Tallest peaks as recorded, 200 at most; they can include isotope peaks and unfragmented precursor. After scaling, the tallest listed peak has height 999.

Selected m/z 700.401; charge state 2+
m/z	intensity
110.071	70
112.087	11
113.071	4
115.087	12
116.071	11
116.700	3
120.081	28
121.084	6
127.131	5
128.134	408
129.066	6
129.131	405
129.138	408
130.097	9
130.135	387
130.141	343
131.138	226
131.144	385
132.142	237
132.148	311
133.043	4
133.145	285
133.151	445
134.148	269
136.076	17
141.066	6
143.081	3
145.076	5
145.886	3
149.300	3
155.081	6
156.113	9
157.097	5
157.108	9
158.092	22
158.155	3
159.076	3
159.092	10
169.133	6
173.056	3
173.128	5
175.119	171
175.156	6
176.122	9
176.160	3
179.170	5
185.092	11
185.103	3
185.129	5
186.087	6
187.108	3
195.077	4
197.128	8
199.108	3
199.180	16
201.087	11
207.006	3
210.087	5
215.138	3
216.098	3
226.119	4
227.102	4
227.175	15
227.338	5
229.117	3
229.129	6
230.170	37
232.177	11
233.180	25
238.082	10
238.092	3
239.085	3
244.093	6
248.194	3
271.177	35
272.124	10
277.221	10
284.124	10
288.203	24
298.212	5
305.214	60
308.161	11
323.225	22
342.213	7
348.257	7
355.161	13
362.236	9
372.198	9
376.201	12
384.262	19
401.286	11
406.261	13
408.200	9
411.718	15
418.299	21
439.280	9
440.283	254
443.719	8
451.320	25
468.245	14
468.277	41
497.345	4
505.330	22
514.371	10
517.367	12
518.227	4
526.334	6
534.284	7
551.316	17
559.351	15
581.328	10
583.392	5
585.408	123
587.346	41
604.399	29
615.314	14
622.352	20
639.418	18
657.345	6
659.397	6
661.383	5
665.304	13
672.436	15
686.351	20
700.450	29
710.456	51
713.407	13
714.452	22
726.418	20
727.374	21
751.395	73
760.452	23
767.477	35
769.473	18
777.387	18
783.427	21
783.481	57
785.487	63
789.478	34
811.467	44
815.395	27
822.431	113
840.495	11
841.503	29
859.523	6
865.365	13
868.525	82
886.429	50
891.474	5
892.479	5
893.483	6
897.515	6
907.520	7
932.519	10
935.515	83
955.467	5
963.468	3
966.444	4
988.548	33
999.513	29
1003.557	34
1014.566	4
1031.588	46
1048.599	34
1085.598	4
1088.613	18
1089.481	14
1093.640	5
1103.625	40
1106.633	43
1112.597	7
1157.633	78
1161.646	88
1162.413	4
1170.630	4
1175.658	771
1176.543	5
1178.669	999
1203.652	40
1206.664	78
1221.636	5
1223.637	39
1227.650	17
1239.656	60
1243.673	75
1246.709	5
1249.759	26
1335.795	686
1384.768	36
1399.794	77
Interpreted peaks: 175.119: y1 +R, 288.203: y2 +L, 401.286: y3 +L, 514.371: y4 +L, 585.408: y5 +A, 714.452: y6 +E, 785.487: y7 +A, 932.519: y8 +M[Oxidation], 468.277: b1 +[TMTpro]-Y, 615.314: b2 +M[Oxidation], 686.351: b3 +A, 815.395: b4 +E, 886.429: b5 +A, 999.513: b6 +L, 1112.597: b7 +L, 157.108: y1-H2O, 158.092: y1-NH3, 271.177: y2-NH3, 384.262: y3-NH3, 497.345: y4-NH3, 767.477: y7-H2O, 868.525: y8-CH4SO, 551.316: b2-CH4SO, 622.352: b3-CH4SO, 751.395: b4-CH4SO, 822.431: b5-CH4SO, 935.515: b6-CH4SO, 1048.599: b7-CH4SO, 440.283: a1, 1399.794: precursor, 112.087: immonium R-NH3, 136.076: immonium Y, 305.214: cleaved tag, 127.131: reporter ion, 128.134: reporter ion, 129.131: reporter ion, 129.138: reporter ion, 130.135: reporter ion, 130.141: reporter ion, 131.138: reporter ion, 131.144: reporter ion, 132.142: reporter ion, 132.148: reporter ion, 133.145: reporter ion, 133.151: reporter ion, 134.148: reporter ion, 176.122: y1 13C
Interpretation: [TMTpro]-YM[Oxidation]AEALLLR
Estimated confidence: near certain, 99%
PTMs: a TMTpro tag on the N-terminus and oxidation on M2 | Calculated mass: 1398.7866 Da | Matched intensity: 55% | Bond coverage: 8 of 8 | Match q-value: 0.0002 | Protein: Mitochondrial import receptor subunit TOM70 (Tomm70, Q75Q39) | Protein's organism: Rattus norvegicus | Measured neutral mass: 1398.787 Da

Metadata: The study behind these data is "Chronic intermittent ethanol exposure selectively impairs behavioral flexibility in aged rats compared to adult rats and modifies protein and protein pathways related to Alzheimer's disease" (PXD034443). The sample was taken from Rattus norvegicus. Sample details: material: hippocampus; time: aged (70 weeks old at start); tmt mix: ethanol gavage and water gavage rats; fraction: 17. The proteins were cleaved with trypsin. Instrument = Q Exactive HF.